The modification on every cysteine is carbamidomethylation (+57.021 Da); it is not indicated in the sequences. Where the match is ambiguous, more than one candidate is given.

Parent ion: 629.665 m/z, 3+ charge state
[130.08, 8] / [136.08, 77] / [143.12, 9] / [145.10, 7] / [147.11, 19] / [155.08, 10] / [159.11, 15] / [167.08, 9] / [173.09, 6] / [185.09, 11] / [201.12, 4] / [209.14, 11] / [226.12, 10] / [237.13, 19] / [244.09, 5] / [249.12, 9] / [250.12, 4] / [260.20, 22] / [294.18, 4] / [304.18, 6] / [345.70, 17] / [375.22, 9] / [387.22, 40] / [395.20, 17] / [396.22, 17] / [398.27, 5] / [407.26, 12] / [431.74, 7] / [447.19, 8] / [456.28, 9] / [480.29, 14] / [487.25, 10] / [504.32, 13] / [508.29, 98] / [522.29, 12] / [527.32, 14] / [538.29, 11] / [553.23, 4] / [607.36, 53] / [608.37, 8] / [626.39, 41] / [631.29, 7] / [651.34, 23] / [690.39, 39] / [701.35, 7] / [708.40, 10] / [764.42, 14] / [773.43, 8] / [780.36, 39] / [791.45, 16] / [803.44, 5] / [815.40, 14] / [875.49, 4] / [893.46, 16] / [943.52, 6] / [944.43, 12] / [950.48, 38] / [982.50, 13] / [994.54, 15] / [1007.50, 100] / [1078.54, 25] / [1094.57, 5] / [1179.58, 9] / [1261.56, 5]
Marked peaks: int TA-CO (145.10), y1 (147.11), int TA-H2O (155.08), int TA (173.09), int VT (201.12), a2 (209.14), b2 (237.13), y2 (260.20), b6(2+) (304.18), b7-H2O(2+) (345.70), b4 (395.20), b8-H2O(2+) (396.22), y3 (407.26), b9-H2O(2+) (431.74), a5 (480.29), b5 (508.29), y4 (522.29), b6 (607.36), y5 (651.34), b7-H2O (690.39), b7 (708.40), b8-H2O (791.45), y7 (893.46), y8 (950.48), b11 (994.54), y9 (1007.50), y10 (1078.54), y11 (1179.58)
Best hit: HVSAIVTTAGGIEEDFIK
Estimated probability: 98%
PTMs: none
Theoretical neutral mass: 1885.9785 Da
Matched intensity: 57%
Backbone bonds with an ion: 14 of 17
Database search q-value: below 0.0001
Protein: Deoxyhypusine synthase (SMACR_04154, A0A8S8ZKH6)
Position in protein: 109-126
Organism: Sordaria macrospora

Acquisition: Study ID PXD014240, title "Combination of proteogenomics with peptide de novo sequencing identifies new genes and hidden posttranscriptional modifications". Sampled organism(s): Sordaria macrospora. Sample conditions: strain: R19027 (wild type); genotype: wild type; genome: PRJNA391581; material: mycelium; time: 7 days; medium: BMM liquid medium; method: trypsin digestion, pH 8. The digest was prepared with trypsin.